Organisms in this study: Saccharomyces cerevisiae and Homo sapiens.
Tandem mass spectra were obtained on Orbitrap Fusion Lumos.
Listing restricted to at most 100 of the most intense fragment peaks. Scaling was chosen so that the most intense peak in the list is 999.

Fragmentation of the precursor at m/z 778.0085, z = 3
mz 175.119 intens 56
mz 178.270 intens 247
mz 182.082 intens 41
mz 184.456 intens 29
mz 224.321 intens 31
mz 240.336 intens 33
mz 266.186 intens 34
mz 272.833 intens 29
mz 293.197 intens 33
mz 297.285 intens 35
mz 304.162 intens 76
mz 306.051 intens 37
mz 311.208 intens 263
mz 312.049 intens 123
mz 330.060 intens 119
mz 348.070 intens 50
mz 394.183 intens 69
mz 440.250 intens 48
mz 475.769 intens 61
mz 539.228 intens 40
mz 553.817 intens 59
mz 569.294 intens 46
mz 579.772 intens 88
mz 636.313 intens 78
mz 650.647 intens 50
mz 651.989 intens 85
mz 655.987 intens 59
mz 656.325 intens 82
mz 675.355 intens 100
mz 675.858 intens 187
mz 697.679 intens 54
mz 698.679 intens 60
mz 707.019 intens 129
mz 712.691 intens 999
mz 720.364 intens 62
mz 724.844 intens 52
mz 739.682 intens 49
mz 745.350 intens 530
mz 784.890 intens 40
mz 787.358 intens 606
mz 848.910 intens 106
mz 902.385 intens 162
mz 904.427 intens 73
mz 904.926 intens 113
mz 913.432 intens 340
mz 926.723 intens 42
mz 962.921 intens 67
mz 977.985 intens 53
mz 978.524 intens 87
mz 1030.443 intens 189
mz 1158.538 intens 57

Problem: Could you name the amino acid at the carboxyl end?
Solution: It is arginine (R).

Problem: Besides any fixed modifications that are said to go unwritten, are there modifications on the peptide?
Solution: Yes, it has phosphorylation on S1 and phosphorylation on S8.

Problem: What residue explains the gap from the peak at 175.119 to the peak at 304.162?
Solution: They sit 129.043 apart, and that matches glutamate (E) (residue mass 129.043).

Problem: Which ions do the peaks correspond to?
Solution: 787.358 -> y6; 745.350 -> parent-H3PO4^3; 913.432 -> y15-H3PO4^2; 311.208 -> b3-H3PO4; 1030.443 -> y8; 902.385 -> y7; 848.910 -> y14-H3PO4^2; 579.772 -> y9^2; 636.313 -> y10^2; 304.162 -> y2; 394.183 -> y6^2; 720.364 -> y12-H3PO4^2; 1158.538 -> y9; 175.119 -> y1; 440.250 -> b4-H3PO4; 569.294 -> b5-H3PO4

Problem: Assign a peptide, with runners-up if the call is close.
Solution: S(+79.97)LKEEQVS(+79.97)IKQDPEQEER
Confidence: 0.99
Lower-ranked matches: none in contention

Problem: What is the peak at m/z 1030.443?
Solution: Ion y8 is the peak at m/z 1030.443: the last 8 residues (QDPEQEER), charge 1+.